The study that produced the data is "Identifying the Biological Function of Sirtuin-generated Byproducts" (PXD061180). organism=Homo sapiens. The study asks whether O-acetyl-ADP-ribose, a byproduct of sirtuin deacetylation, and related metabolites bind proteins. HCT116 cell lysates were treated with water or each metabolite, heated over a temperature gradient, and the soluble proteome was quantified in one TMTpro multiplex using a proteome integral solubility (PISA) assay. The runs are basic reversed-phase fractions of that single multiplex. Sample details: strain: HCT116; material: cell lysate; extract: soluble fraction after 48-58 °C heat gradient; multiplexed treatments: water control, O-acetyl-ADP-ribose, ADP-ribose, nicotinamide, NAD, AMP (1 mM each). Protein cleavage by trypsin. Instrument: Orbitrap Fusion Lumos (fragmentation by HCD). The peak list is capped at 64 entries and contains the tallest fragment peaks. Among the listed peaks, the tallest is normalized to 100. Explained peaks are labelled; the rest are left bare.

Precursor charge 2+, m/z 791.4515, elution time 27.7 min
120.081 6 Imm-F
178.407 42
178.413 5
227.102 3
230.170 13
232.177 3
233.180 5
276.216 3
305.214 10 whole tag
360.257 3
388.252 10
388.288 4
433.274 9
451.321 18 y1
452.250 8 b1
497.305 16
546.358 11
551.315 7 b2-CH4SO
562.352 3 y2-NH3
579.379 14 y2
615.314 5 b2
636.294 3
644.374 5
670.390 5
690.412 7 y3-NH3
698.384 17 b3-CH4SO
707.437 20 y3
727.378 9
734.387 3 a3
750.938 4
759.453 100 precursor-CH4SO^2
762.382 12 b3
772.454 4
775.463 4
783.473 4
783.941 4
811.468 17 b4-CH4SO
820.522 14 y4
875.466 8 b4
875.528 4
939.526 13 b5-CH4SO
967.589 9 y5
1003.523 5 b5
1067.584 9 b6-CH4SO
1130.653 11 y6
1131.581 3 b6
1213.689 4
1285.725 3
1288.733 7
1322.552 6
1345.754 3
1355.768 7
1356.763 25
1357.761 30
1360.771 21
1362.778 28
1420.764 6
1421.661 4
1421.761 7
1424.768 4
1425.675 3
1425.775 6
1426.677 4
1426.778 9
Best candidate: (+304.21)-M(+15.99)YFIQQK(+304.21)
Confidence: 99%
Molecular formula: C61[13C]14H118N12[15N]4O18S; Calculated mass: 1580.8882 Da; Precursor mass error: +0.2 ppm; Explained intensity: 48%; Bonds covered: 6 of 6; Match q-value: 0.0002; Protein match: Epidermal growth factor receptor substrate 15-like 1 (EPS15L1, Q9UBC2); Protein positions: 337-343; Species: Homo sapiens; Observed mass: 1580.888 Da